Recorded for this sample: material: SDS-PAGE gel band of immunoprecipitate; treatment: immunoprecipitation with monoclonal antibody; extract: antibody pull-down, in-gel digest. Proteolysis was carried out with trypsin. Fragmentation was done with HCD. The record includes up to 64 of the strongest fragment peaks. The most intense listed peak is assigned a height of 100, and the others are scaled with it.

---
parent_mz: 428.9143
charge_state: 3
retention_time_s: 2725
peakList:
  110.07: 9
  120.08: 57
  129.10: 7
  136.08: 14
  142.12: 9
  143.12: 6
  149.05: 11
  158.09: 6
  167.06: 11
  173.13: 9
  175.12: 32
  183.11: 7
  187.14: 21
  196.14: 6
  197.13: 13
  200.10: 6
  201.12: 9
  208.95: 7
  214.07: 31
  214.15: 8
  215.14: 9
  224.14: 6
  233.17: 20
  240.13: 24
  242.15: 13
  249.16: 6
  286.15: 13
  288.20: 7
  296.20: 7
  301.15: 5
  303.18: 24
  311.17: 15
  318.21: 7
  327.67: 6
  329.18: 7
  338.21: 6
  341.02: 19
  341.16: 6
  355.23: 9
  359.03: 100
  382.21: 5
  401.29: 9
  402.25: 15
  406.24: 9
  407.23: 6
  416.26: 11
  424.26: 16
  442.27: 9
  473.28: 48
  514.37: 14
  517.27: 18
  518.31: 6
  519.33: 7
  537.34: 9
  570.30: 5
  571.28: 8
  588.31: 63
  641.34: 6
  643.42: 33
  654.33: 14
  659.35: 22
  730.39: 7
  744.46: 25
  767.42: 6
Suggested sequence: QLLSLAAN(+0.98)GIQR, probability 99%
Modified residues: deamidation on N8; Calculated mass: 1283.7197 Da; Matched intensity: 32%; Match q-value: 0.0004; Protein: Nucleoporin p58/p45 (NUP58, Q9BVL2); Species: Homo sapiens; Neutral mass: 1283.721 Da; Order taken from the database: Q1-L2
What each peak is: y(1)-NH3+ (158.09), y(1)+ (175.12), a(2)+ (214.15), b(2)-H2O+ (224.14), b(2)+ (242.15), y(2)-NH3+ (286.15), y(2)+ (303.18), b(3)-NH3+ (338.21), b(3)+ (355.23), y(3)+ (416.26), b(4)-H2O+ (424.26), b(4)+ (442.27), y(4)+ (473.28), b(5)-H2O+ (537.34), y(5)-NH3+ (571.28), y(5)+ (588.31), y(6)+ (659.35), y(7)+ (730.39)